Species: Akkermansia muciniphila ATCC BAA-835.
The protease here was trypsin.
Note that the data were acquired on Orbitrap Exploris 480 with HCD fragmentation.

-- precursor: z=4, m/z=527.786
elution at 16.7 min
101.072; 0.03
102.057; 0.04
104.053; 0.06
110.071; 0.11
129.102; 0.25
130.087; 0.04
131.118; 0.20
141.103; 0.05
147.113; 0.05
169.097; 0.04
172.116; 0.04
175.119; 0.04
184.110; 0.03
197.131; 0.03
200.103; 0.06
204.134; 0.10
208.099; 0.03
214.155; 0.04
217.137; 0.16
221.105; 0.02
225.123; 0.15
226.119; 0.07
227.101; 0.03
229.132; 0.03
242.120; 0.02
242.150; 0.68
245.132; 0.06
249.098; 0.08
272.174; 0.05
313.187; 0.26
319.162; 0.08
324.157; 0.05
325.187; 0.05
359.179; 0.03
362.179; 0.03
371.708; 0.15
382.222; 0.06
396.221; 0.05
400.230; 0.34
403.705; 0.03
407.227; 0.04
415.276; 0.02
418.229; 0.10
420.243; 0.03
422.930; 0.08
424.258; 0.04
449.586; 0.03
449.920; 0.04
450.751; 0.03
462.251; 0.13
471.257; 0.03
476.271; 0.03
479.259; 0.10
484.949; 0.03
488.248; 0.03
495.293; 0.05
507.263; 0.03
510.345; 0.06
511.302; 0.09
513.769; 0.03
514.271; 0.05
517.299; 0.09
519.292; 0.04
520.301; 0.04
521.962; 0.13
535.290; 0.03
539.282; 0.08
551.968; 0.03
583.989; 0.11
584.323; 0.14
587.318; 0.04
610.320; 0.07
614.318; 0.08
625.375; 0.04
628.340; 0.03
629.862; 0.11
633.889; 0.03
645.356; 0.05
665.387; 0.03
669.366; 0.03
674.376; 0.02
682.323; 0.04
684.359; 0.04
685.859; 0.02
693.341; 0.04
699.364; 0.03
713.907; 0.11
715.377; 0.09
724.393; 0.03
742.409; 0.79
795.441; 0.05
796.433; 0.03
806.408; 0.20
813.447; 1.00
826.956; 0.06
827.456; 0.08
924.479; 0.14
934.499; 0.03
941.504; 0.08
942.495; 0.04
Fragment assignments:
  147.113 y1 +K
  535.290 y4 +PQY
  806.408 y7 +PSS
  403.705 y7++
  934.499 y8 +K
  629.862 y11++ +PVK
  420.243 y11+++
  665.387 y12++ +A
  713.907 y13++ +P
  476.271 y13+++
  519.292 y14+++ +E
  826.956 y15++ +P
  583.989 y16+++ +P
  245.132 b2 +ML
  359.179 b3 +N
  682.323 b6 +PPE
  129.102 y1-H2O
  130.087 y1-NH3
  217.137 a2
  101.072 imm Q
  102.057 imm E
  104.053 imm M
  584.323 y16+++ isotope
  827.456 y15++ isotope
Top candidate: MLNPPEPAPVKKPSSPQYK
Estimated confidence: fairly confident
Modified residues: none
Elemental formula: C96H154N24O27S
Monoisotopic mass: 2107.1136 Da
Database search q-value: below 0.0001
Precursor neutral mass: 2107.115 Da
Order not fixed by the main ion series: M1-L2, P9-K11, P13-S15, P16-Y18